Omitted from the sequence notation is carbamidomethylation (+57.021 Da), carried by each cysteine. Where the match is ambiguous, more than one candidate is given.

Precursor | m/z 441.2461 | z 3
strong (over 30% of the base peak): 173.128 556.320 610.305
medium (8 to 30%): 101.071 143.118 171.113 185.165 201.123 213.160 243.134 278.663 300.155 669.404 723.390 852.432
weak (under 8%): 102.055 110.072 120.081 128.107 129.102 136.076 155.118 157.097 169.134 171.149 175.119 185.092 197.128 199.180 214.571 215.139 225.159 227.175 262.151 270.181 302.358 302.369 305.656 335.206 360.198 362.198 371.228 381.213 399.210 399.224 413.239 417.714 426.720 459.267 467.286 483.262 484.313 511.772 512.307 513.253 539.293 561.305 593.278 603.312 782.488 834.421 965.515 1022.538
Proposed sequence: TVVGLELPNHSR (confidence 0.99)
Mods: none
Calculated monoisotopic mass: 1320.7150 Da
Explained intensity: 66%
Backbone bonds with an ion: 10 of 11
Order not shown by the fragments: T1-V2
Annotation: a2 = 173.128; y5 = 610.305; b2 = 201.123; y6 = 723.390; y7 = 852.432; GLE internal = 300.155; GL internal = 171.113; GL-CO internal = 143.118; LE internal = 243.134; y5 2+ = 305.656; VGLE internal = 399.224; VG-CO internal = 129.102; y9 2+ = 511.772; y9 = 1022.538; VGL internal = 270.181; LE-CO internal = 215.139; y6 2+ = 362.198; y5-NH3 = 593.278; y1 = 175.119; y4 = 513.253; GLEL internal = 413.239; y3 = 399.210; VG internal = 157.097; y2 = 262.151; y7-H2O 2+ = 417.714; y10 2+ = 561.305; imm E = 102.055; y7 2+ = 426.720; y8 2+ = 483.262; y8 = 965.515; imm H = 110.072; y7-H2O = 834.421
Likely co-fragmented peptide: VLIPVNAR, 2+, precursor 441.28. Ions: b2 = 213.160; y3 = 360.198; y4 = 459.267; y5 = 556.320; y6 = 669.404; y7 = 782.488

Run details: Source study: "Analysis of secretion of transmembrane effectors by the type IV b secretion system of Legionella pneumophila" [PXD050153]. Origin (species): Legionella pneumophila. Digestion was done with trypsin. Measured on Q Exactive (HCD).